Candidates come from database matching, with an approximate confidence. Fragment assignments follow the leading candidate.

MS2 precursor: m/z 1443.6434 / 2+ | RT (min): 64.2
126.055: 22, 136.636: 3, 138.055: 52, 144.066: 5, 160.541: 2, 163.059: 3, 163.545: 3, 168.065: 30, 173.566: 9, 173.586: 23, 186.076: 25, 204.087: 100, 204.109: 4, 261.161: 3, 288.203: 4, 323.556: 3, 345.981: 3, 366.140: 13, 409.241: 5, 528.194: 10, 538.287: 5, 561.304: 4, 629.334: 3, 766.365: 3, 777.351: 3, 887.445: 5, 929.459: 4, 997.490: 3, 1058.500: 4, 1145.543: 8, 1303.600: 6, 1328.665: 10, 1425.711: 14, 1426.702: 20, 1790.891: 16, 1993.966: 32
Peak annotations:
409.24 y3 +YVK
538.29 y4 +E
929.46 y7 +EYV
1058.50 y8 +E
1145.54 y9 +S
1303.60 y11 +GT
261.16 b2 +LF
629.33 b6-NH3
138.06 HexNAc fragment
144.07 HexNAc fragment
168.07 HexNAc-2H2O
186.08 HexNAc-H2O
204.09 HexNAc
366.14 HexHexNAc
528.19 Hex2HexNAc
997.49 Y1++
1790.89 Y0
1993.97 Y1
Call: LFLN(+1095.40)GTSEEYVEYVK
Match confidence: strong
Calculated monoisotopic mass: 2885.2740 Da
Mass error: -0.6 ppm
Intensity explained: 70%
Backbone bonds with an ion: 7 of 14
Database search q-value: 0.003
Observed mass: 2885.272 Da
Order taken from the database: L1-F2, L3-N4, G5-T6, E9-V11, Y13-K15

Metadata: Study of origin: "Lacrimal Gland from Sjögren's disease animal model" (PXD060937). The sample under study is from Mus musculus. Recorded for this sample: material: lacrimal gland; strain: NOR/LtJ (NOD-derived); health: Sjögren's disease model (dry eye); time: 38 weeks of age; extract: urea lysate, S-Trap tryptic digest. Cleavage enzyme: trypsin. The fragmentation method was HCD, and the measurements were made on Orbitrap Fusion ETD.